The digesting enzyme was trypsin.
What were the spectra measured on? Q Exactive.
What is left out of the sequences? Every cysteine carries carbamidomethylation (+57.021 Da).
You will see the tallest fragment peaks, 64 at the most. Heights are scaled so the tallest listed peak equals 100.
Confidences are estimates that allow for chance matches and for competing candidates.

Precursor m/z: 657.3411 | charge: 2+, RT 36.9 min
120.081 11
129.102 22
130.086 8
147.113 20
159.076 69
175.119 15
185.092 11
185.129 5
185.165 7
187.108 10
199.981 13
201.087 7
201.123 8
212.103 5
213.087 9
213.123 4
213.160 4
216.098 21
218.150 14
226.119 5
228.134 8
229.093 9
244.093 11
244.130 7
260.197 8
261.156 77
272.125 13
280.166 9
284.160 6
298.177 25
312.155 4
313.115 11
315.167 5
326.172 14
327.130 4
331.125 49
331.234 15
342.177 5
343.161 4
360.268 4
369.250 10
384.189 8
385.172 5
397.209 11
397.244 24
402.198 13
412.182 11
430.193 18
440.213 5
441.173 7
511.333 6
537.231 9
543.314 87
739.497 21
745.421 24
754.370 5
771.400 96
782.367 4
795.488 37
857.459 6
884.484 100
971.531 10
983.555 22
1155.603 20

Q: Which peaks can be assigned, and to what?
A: 147.113 y1 +K | 218.150 y2 +A | 331.234 y3 +L | 543.314 y5 +PD | 771.400 y7 +NN | 884.484 y8 +I | 983.555 y9 +V | 1155.603 y11 +GD | 159.076 b2 +SA | 216.098 b3 +G | 331.125 b4 +D | 430.193 b5 +V | 129.102 y1-H2O | 130.086 y1-NH3 | 201.123 y2-NH3 | 754.370 y7-NH3 | 313.115 b4-H2O | 412.182 b5-H2O | 402.198 a5 | 185.092 int. PD-CO | 185.129 int. LA | 185.165 int. VI-CO | 212.103 int. NP | 213.087 int. PD | 213.160 int. VI | 228.134 int. IN | 229.093 int. NN | 244.093 int. AGD | 272.125 int. GDV | 326.172 int. PDL | 327.130 int. NPD | 342.177 int. INN | 343.161 int. AGDV | 397.209 int. PDLA | 440.213 int. NPDL | 441.173 int. NNPD

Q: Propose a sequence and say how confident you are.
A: SAGDVINNPDLAK
Probability: 99%

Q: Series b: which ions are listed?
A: b2, b3, b4 and b5.

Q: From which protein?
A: Glutathione hydrolase proenzyme (ggt, A0A0B7GPJ9, Treponema phagedenis), residues 235 to 247.

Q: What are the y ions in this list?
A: y1, y2, y3, y5, y7, y8, y9 and y11.